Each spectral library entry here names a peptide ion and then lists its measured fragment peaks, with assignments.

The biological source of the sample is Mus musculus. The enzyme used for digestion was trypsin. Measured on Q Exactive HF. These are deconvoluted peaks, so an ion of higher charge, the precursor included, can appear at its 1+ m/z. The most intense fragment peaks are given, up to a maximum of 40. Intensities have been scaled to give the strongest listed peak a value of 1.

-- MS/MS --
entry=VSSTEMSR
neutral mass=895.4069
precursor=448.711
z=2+
mass	relative abundance	annotation
110.0721	0.203
115.0875	0.105
116.0714	0.082
120.0815	0.092
129.1029	0.487
141.1027	0.072
147.0770	0.117
149.0239	0.082
149.0456	0.090
151.0424	0.065
156.0775	0.065
159.1134	0.384	a2
167.0562	0.090
169.0979	0.082	b2-H2O
175.1197	0.226	y1
187.1084	0.279	b2
223.0645	0.073
225.0438	0.068
227.1035	0.056
231.9996	0.061
244.1302	0.280
343.0165	0.060
360.0294	0.266
361.0264	0.497
362.0249	0.904
393.1927	0.181	y3
419.2194	0.164
420.2372	0.077
522.2368	0.106	y4
557.3069	0.055
623.2842	0.163	y5
674.2955	0.067
692.3069	0.057	y6-H2O
710.3162	1.000	y6
747.2883	0.053
779.3397	0.095	y7-H2O
797.3489	0.710	y7
826.4314	0.263
895.4822	0.130
1101.5956	0.114
Posterior probability: 99%